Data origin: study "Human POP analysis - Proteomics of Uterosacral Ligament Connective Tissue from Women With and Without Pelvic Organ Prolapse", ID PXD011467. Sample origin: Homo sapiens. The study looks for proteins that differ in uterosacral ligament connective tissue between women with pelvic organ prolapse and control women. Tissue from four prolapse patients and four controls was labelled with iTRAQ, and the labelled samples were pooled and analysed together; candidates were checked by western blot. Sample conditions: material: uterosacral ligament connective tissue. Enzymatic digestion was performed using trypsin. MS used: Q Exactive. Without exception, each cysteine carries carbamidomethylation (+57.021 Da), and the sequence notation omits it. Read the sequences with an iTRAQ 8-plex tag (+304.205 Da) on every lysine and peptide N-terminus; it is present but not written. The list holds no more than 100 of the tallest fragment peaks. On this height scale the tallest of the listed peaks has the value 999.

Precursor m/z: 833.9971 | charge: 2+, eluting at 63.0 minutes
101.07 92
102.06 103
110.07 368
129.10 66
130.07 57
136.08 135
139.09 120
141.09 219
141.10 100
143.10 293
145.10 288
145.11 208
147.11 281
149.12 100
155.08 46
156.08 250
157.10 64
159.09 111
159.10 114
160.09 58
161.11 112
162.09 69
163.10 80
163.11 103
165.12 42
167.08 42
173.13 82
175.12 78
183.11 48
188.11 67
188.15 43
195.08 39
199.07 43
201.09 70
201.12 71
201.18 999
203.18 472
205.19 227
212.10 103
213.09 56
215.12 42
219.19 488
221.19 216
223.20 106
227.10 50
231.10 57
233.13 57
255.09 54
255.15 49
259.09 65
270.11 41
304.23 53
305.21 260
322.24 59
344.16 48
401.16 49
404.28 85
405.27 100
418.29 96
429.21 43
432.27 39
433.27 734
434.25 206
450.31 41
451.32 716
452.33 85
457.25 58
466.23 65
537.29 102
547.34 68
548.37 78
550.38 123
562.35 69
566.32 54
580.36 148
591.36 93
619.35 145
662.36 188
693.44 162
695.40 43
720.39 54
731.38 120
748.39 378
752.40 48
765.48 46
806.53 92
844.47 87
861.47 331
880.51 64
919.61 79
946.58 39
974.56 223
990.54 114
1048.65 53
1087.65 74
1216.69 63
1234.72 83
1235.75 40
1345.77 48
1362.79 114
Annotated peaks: 451.32: y1+ +K; 580.36: y2+ +E; 693.44: y3+ +L; 806.53: y4+ +L; 919.61: y5+ +L; 1048.65: y6+ +E; 1234.72: y7+ +W; 433.27: b1+ +Q; 619.35: b2+ +W; 748.39: b3+ +E; 861.47: b4+ +L; 974.56: b5+ +L; 1087.65: b6+ +L; 1216.69: b7+ +E; 562.35: y2-H2O+; 731.38: b3-NH3+; 844.47: b4-NH3+; 405.27: a1+; 591.36: a2+; 720.39: a3+; 429.21: internal-WEL; 101.07: imm Q; 102.06: imm E; 159.09: imm W; 305.21: whole tag
Proposed sequence: QWELLLEK
Chance of being right: 0.99
Molecular formula: C64[13C]14H127N17[15N]2O20 | Explained intensity: 33% | Backbone bonds with an ion: 7 of 7 | Protein's organism: Homo sapiens